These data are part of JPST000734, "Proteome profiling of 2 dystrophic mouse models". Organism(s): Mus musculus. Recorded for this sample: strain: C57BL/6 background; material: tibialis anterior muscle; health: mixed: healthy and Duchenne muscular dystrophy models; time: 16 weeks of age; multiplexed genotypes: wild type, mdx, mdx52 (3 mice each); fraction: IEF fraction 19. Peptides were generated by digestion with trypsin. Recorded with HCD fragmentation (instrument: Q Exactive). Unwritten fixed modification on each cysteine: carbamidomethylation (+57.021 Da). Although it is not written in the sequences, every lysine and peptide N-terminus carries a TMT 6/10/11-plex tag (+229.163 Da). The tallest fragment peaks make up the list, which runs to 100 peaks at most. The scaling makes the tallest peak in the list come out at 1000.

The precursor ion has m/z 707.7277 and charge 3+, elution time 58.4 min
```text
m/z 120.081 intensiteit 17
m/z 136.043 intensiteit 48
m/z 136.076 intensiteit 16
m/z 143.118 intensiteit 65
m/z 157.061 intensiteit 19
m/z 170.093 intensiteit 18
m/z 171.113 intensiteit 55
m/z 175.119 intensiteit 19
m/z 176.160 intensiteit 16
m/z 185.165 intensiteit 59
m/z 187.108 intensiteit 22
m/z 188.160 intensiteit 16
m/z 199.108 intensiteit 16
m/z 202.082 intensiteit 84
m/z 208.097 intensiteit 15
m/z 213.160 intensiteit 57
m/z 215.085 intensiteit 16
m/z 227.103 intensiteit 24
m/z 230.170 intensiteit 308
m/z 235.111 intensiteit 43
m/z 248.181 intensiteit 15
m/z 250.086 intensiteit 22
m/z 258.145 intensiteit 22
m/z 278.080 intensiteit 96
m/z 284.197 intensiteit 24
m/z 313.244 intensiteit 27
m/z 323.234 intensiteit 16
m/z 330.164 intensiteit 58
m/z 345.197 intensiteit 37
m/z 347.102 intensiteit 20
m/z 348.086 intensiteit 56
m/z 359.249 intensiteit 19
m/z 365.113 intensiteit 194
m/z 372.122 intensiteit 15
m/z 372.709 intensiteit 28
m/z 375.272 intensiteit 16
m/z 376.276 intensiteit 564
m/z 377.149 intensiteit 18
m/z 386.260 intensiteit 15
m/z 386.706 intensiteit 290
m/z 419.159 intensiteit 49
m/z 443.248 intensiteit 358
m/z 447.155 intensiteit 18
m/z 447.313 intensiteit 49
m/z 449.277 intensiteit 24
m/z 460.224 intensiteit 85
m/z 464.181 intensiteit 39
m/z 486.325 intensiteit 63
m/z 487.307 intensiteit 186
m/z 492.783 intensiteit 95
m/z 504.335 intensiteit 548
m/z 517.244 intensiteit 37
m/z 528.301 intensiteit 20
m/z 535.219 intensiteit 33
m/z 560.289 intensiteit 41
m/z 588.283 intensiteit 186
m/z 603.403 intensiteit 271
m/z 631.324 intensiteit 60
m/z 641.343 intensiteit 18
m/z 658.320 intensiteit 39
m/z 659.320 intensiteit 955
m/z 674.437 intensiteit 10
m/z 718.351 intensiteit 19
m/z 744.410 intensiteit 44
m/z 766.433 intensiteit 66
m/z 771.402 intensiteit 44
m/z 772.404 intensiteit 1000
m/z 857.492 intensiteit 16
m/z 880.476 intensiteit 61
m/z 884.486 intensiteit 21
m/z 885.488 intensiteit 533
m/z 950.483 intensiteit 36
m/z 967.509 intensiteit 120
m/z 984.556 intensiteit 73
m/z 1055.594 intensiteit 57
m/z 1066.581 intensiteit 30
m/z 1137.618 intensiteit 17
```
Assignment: DDGAAILVAVSNM(diox)VQK
Probability: 90%
Modifications: dioxidation on M13
Calculated monoisotopic mass: 2120.1553 Da
Share of listed intensity explained: 79%
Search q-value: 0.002
Organism: Mus musculus
Residues whose order the peaks leave open: none
Identified fragments: internal VA-CO at 143.118; internal VA at 171.113; internal LV-CO at 185.165; internal VS at 187.108; internal SN at 202.082; internal LV at 213.160; cleaved tag at 230.170; internal NM(diox)-CO at 250.086; internal AVS at 258.145; internal NM(diox) at 278.080; internal LVA at 284.197; b1 at 345.197; internal SNM(diox)-H2O at 347.102; y1-NH3 at 359.249; internal SNM(diox) at 365.113; y1 at 376.276; internal NM(diox)V at 377.149; b2 at 460.224; internal VSNM(diox) at 464.181; y2-H2O at 486.325; y2-NH3 at 487.307; y2 at 504.335; b3 at 517.244; a4 at 560.289; b4 at 588.283; y3 at 603.403; a5 at 631.324; b5 at 659.320; a6 at 744.410; y4 at 766.433; b6 at 772.404; a7 at 857.492; y5 at 880.476; b7 at 885.488; y6-NH3 at 950.483; y6 at 967.509; b8 at 984.556; b9 at 1055.594; y7 at 1066.581; y8 at 1137.618